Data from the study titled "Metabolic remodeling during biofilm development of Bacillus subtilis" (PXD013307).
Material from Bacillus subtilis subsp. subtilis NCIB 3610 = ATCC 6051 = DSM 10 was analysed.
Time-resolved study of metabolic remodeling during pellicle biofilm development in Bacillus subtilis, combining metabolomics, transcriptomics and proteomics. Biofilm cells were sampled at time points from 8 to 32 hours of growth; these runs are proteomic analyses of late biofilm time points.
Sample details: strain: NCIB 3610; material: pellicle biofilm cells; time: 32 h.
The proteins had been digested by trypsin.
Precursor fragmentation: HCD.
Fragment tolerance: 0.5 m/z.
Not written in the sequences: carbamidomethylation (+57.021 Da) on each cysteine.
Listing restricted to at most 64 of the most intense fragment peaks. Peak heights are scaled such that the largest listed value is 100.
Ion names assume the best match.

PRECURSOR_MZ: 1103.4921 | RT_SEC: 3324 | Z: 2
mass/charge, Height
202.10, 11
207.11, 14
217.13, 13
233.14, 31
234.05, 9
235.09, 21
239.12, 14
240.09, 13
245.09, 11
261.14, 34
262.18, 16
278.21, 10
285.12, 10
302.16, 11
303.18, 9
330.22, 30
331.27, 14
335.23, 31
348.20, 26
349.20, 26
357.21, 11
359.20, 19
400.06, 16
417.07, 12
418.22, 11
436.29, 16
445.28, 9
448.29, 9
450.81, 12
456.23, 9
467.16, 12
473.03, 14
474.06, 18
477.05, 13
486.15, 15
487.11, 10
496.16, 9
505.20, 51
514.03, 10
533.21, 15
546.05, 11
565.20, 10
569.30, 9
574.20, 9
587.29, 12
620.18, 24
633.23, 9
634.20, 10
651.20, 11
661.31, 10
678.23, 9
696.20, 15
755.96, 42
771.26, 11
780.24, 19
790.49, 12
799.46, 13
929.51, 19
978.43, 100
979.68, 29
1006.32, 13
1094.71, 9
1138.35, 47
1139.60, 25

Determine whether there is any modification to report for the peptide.
No, nothing to report.

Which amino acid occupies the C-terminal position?
Lysine (K)

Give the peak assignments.
y(9)+ = 978.43; y(5)+ = 505.20; y(10)+ = 1138.35; y(14)++ = 755.96; b(2)+ = 261.14; y(3)+ = 335.23; a(2)+ = 233.14; b(3)-H2O+ = 330.22; b(3)+ = 348.20; y(6)+ = 620.18; y(7)+ = 780.24; b(6)+ = 696.20; b(4)-H2O+ = 477.05; y(15)++ = 799.46; a(4)+ = 467.16; y(2)+ = 278.21; b(6)-H2O+ = 678.23; y(4)+ = 448.29; prec-H2O++ = 1094.71

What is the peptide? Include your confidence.
LFSFNSPFGACPTCDGLGMK
Confidence: 99%